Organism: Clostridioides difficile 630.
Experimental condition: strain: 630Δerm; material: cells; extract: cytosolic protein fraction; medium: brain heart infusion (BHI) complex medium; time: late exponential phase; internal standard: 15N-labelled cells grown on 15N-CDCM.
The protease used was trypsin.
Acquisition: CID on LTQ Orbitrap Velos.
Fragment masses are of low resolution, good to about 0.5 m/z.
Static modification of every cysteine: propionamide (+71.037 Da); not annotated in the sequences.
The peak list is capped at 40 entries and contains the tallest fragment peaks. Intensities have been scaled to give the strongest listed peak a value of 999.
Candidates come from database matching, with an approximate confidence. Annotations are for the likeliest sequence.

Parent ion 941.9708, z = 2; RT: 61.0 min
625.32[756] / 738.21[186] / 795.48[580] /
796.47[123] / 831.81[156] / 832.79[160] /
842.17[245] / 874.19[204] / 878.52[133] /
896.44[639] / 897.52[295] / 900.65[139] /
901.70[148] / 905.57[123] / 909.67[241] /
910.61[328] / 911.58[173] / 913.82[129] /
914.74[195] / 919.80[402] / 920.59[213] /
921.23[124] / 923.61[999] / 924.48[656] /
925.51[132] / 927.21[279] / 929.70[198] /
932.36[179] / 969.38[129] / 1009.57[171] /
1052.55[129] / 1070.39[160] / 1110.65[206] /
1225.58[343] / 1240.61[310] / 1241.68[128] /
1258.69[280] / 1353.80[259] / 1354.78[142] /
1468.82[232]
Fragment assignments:
625.32 y5
795.48 y7 +GI
896.44 y8 +T
1009.57 y9 +L
1110.65 y10 +T
1225.58 y11 +D
1353.80 y13 +GA
1468.82 y14 +D
842.17 y16^2 +TI
1258.69 b13
878.52 y8-18
1240.61 b13-18
796.47 y7 M+1
897.52 y8 M+1
1241.68 b13-18 M+1
1354.78 y13 M+1
Top hit: TVTIDGADTLTGISAYER
Reliability: very high, 99%
Chemical formula: C80H131N21O31
Share of listed intensity explained: 46%
Protein: Riboflavin biosynthesis protein RibBA (ribBA, Q186Q4)
Taxon: Clostridioides difficile
Precursor neutral mass: 1881.927 Da
Specificity: one end was not made by the enzyme
Order taken from the database: T1-V2, T3-I4, G6-A7, G12-I13, S14-R18